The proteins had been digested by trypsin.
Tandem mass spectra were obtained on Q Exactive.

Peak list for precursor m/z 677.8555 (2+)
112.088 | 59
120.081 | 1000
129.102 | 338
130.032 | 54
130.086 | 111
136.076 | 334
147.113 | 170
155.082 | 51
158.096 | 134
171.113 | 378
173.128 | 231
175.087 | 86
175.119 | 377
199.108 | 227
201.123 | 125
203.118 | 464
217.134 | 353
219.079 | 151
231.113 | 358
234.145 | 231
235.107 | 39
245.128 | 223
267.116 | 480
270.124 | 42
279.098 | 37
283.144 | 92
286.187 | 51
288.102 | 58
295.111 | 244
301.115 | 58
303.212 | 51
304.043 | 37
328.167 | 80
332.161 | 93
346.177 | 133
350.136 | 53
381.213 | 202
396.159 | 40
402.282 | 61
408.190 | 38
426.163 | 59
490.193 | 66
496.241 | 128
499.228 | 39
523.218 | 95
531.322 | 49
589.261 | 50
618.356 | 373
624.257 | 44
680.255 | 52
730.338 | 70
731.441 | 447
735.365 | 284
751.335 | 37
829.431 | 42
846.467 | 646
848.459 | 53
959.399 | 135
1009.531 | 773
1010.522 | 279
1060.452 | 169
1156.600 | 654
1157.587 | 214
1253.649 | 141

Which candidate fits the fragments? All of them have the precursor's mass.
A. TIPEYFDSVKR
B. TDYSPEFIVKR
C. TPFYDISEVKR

C, that is, TPFYDISEVKR. The number of matched b and y ions is 4 for A, 4 for B and 12 for C.

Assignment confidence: confident, 99%
Peaks accounted for: imm F = 120.081, y8+ = 1009.531, y9+ = 1156.600, y7+ = 846.467, y6+ = 731.441, a2+ = 171.113, y1+ = 175.119, y5+ = 618.356, internal-PF-CO = 217.134, imm Y = 136.076, internal-IS-CO = 173.128, b2+ = 199.108, internal-PF = 245.128, y10+ = 1253.649, b3+ = 346.177, internal-IS = 201.123, internal-PFYD = 523.218, b3-H2O+ = 328.167, y3+ = 402.282, imm R-NH3 = 112.088, internal-FYD = 426.163, y2-NH3+ = 286.187, y2+ = 303.212, y4+ = 531.322, internal-PFY = 408.190, internal-YD = 279.098